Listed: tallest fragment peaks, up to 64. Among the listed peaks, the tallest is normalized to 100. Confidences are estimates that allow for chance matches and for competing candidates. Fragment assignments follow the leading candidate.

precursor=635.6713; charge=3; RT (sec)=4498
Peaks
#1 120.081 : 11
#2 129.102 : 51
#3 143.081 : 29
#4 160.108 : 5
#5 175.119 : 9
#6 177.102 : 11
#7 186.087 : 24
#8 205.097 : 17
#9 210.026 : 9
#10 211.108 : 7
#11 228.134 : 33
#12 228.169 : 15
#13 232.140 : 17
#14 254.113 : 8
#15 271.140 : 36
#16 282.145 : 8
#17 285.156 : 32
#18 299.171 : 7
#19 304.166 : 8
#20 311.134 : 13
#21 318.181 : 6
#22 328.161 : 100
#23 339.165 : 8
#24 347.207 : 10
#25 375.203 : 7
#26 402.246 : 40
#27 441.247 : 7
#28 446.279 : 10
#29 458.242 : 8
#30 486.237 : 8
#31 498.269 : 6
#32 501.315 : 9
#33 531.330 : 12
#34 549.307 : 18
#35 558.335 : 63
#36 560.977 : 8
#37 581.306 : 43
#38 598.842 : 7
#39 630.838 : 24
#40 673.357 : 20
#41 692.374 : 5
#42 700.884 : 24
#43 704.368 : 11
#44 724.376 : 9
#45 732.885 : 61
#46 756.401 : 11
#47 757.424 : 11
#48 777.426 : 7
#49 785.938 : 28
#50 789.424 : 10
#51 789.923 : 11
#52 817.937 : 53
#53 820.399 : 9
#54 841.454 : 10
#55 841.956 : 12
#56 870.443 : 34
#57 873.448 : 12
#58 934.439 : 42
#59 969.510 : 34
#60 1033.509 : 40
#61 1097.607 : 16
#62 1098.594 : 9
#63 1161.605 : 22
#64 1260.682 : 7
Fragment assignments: 328.161 b3, 558.335 y6, 732.885 y14²⁺, 817.937 y16²⁺, 581.306 y11²⁺, 934.439 y9, 1033.509 y10, 402.246 y4, 271.140 b2, 969.510 y10-CH4SO, 870.443 y9-CH4SO, 228.134 int(GLG), 143.081 b1, 785.938 y16-CH4SO²⁺, 700.884 y14-CH4SO²⁺, 630.838 y12²⁺, 186.087 int(QG), 1161.605 y11, 673.357 y7, 549.307 y11-CH4SO²⁺, 205.097 int(GF), 232.140 y2, 1097.607 y11-CH4SO, 228.169 int(VK), 311.134 b3-NH3, 873.448 y17-NH3²⁺, 177.102 int(GF-CO), 757.424 y15-CH4SO²⁺, 120.081 imm. F, 756.401 y8-CH4SO, 704.368 y13²⁺, 789.923 y15²⁺ 13C, 789.424 y15²⁺, 175.119 y1, 820.399 y8, 501.315 y5, 724.376 y14-NH3²⁺, 254.113 b2-NH3, 304.166 int(GFV), 598.842 y12-CH4SO²⁺, 299.171 int(QGL), 375.203 int(GLGF), 1260.682 y12, 441.247 b4, 318.181 int(LGF), 498.269 b5
Suggested sequence: [+43.0058]-VQGLGFVKVNM[+15.9949]DGVGIGR
Confidence: likely
Observed mass: 1903.992 Da

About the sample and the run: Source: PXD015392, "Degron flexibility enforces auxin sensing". The sample analysed here came from Arabidopsis thaliana. Proteins were subjected to digestion with trypsin. MS/MS acquired on Q Exactive Plus.